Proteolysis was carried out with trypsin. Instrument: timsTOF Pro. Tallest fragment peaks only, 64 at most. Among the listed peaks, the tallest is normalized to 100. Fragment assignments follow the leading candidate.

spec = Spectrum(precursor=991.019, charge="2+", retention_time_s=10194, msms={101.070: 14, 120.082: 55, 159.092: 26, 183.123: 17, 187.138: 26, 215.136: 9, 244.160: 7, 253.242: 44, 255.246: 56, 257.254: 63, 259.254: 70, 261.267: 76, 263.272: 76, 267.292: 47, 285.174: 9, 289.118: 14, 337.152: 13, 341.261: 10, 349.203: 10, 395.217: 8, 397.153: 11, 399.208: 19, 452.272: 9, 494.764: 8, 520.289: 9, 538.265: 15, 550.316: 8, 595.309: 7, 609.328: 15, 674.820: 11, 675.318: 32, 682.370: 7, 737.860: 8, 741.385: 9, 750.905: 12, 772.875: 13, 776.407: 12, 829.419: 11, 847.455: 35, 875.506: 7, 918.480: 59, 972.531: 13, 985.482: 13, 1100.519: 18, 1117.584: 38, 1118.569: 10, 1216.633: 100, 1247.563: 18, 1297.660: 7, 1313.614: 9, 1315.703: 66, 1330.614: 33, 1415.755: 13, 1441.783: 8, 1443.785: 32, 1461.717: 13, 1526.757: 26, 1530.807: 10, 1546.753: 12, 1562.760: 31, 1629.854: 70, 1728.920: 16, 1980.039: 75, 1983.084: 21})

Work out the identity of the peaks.
mz,ion
538.265,y4
550.316,b3
776.407,b5
847.455,b6
918.480,b7
1117.584,b9
1216.633,b10
1315.703,b11
1443.785,b12
1629.854,b13
1728.920,b14
101.070,Q immonium
120.082,F immonium
159.092,W immonium

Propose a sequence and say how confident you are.
[+304.2071]-GSTPEAAAQVVQWVSF (prob. 99%)

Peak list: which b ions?
b3, b5, b6, b7, b9, b10, b11, b12, b13 and b14.

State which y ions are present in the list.
y4.

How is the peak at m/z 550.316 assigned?
Ion b3 is the peak at m/z 550.316: the first 3 residues (GST), charge 1+.

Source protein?
Elongation factor 1-gamma (H671_2g6225, A0A061IDP4), residues 310 to 325 (shared; other genes: 4).